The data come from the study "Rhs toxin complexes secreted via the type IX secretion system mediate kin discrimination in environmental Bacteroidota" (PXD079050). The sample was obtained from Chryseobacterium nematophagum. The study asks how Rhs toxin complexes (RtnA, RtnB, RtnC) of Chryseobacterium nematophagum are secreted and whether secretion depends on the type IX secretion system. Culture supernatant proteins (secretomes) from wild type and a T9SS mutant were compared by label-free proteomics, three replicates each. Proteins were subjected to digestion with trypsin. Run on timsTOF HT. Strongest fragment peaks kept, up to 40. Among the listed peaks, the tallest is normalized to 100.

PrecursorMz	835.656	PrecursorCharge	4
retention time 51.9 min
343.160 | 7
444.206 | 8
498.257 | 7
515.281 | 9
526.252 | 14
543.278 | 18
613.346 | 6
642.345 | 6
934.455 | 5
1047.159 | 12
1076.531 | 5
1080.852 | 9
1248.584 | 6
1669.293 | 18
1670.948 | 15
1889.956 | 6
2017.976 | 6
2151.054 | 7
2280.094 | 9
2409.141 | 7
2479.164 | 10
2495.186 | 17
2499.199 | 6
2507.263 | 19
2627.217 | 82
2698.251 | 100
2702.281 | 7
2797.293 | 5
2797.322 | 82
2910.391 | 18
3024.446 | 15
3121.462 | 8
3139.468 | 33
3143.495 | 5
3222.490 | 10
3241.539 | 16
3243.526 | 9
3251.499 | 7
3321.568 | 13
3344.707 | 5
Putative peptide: VTDNLVAMSEEFNHGIKDFDLNDDTMLKK 90%
Theoretical neutral mass: 3338.5799 Da
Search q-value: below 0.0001
Source protein: DUF47 domain-containing protein (D1631_14760, A0A3M7LBC6)
Protein's organism: Chryseobacterium nematophagum
Observed mass: 3338.595 Da
Fragment annotation:
343.160 | 7 <internal DNL>
444.206 | 8 <internal TDNL>
498.257 | 7 <?>
515.281 | 9 <a5+>
526.252 | 14 <b5-NH3+>
543.278 | 18 <b5+>
613.346 | 6 <?>
642.345 | 6 <b6+>
934.455 | 5 <b17-H2O++>
1047.159 | 12 <y27+++>
1076.531 | 5 <?>
1080.852 | 9 <y28+++>
1248.584 | 6 <y21++>
1669.293 | 18 <?>
1670.948 | 15 <?>
1889.956 | 6 <y16+>
2017.976 | 6 <?>
2151.054 | 7 <y18+>
2280.094 | 9 <y19+>
2409.141 | 7 <y20+>
2479.164 | 10 <y21-NH3+>
2495.186 | 17 <?>
2499.199 | 6 <?>
2507.263 | 19 <?>
2627.217 | 82 <y22+>
2698.251 | 100 <y23+>
2702.281 | 7 <?>
2797.293 | 5 <?>
2797.322 | 82 <y24+>
2910.391 | 18 <y25+>
3024.446 | 15 <y26+>
3121.462 | 8 <y27-H2O+>
3139.468 | 33 <y27+>
3143.495 | 5 <?>
3222.490 | 10 <y28-H2O+>
3241.539 | 16 <?>
3243.526 | 9 <?>
3251.499 | 7 <?>
3321.568 | 13 <?>
3344.707 | 5 <?>